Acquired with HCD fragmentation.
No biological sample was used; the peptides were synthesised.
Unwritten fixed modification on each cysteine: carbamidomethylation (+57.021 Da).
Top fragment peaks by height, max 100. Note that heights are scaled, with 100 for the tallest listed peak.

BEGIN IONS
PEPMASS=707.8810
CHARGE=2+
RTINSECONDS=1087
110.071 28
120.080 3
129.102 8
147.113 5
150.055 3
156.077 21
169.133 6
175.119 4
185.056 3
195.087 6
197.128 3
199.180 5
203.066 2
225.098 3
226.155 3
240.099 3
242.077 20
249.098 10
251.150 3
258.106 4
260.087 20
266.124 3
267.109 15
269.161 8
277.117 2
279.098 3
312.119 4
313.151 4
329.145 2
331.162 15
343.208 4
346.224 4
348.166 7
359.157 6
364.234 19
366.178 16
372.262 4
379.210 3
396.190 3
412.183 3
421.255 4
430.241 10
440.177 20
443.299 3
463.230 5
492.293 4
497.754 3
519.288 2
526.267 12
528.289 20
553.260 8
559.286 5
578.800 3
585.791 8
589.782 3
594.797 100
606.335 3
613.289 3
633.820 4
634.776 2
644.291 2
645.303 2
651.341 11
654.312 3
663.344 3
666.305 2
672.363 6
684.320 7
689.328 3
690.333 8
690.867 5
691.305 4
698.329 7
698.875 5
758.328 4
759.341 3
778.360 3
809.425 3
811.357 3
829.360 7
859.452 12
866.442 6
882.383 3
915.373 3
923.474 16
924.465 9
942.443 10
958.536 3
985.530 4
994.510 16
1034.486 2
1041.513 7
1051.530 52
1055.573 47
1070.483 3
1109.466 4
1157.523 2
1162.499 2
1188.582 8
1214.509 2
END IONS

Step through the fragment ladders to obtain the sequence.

The precursor ion (m/z 707.8810, charge 2+) has a neutral mass of 1413.747 Da.

y ladder, starting at 19.018 for water plus a proton, read from the C-terminus:
y1 175.119: +156.101 = R
y3 343.208: +168.089 = a gap that could be A + P
y4 430.241: +87.033 = S
y5 559.286: +129.045 = E
y6 672.363: +113.077 = L/I
y7 809.425: +137.062 = H
y8 866.442: +57.017 = G
y9 923.474: +57.032 = G
y10 994.510: +71.036 = A
y11 1051.530: +57.020 = G
y12 1188.582: +137.052 = H
From the end of the y ladder to the whole peptide (MH+): 226.17 = maybe L/I + L/I

Take a proton (1.007) as the start and read the b series from the N-terminus:
b ion 364.234: +363.227 = a gap that this step does not resolve
b ion 421.255: +57.021 = G
b ion 492.293: +71.038 = A
b ion 606.335: +114.042 = maybe N, or G + G
b ion 985.530: +379.195 = a gap that this step does not resolve

That gives <gap 226.17>HGAGGHLES<gap 168.089>R; these steps do not settle the rest. Each L may be isoleucine.

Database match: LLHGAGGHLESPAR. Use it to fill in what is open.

226.17 = LL (calculated 226.168)
168.089 = PA (calculated 168.090)
The whole peptide comes to 1413.748 Da, against 1413.747 measured.

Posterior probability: 0.99
Peaks accounted for:
Imm-H	110.071
y1	175.119
int(HG)	195.087
a2	199.180
int(LH)	251.150
int(HGA)	266.124
y3	343.208
b3-H2O	346.224
b3	364.234
int(LHGA)	379.210
b4	421.255
y4	430.241
b5	492.293
y10^2	497.754
y11^2	526.267
y5	559.286
y12-H2O^2	585.791
y12^2	594.797
b7	606.335
y13^2	651.341
y6	672.363
p-H2O^2	698.875
y7	809.425
y8	866.442
y9	923.474
b10	985.530
y10	994.510
y11-NH3	1034.486
y11	1051.530
y12	1188.582